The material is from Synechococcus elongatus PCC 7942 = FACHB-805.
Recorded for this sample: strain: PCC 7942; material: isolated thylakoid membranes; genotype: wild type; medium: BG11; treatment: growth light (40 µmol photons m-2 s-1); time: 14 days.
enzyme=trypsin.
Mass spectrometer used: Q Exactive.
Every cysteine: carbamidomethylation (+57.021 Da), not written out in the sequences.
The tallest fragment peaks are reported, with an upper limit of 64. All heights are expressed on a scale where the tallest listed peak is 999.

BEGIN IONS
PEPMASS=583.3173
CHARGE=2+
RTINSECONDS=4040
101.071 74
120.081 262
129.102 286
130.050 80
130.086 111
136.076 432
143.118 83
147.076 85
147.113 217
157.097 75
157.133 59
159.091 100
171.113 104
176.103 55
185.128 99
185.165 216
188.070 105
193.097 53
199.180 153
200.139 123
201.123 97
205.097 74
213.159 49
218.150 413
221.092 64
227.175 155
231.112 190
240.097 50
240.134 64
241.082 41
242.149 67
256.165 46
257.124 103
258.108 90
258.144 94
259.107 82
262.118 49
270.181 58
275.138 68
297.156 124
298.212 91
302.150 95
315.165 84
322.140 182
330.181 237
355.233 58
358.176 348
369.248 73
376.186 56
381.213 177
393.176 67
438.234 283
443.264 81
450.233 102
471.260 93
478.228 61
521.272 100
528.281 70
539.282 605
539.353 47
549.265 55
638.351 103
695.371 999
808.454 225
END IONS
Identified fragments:
y1: 147.113
y2: 218.150
y3: 381.213
y4: 438.234
y5: 539.282
y6: 638.351
y7: 695.371
y8: 808.454
b2: 259.107
b3: 358.176
b4: 471.260
b5: 528.281
y1-H2O: 129.102
y1-NH3: 130.086
y2-H2O: 200.139
y2-NH3: 201.123
y5-H2O: 521.272
a2: 231.112
a3: 330.181
a4: 443.264
IG-CO internal: 143.118
GV internal: 157.097
IG internal: 171.113
VI-CO internal: 185.165
GY-CO internal: 193.097
VI internal: 213.159
GY internal: 221.092
GVT-H2O internal: 240.134
GVT internal: 258.144
VIG internal: 270.181
GVTG internal: 315.165
TGY internal: 322.140
VIGV internal: 369.248
TGYA internal: 393.176
imm. Q: 101.071
imm. F: 120.081
imm. Y: 136.076
Best match: [Gln->pyro-Glu]-QFVIGVTGYAK (confident)
Chemical formula: C56H84N12O15
Mass error: +1.8 ppm
Intensity explained: 76%
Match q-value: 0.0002
Protein match: Circadian clock oscillator protein KaiC (kaiC, Q79PF4)
Observed mass: 1164.620 Da
Residues whose order the peaks leave open: Q1-F2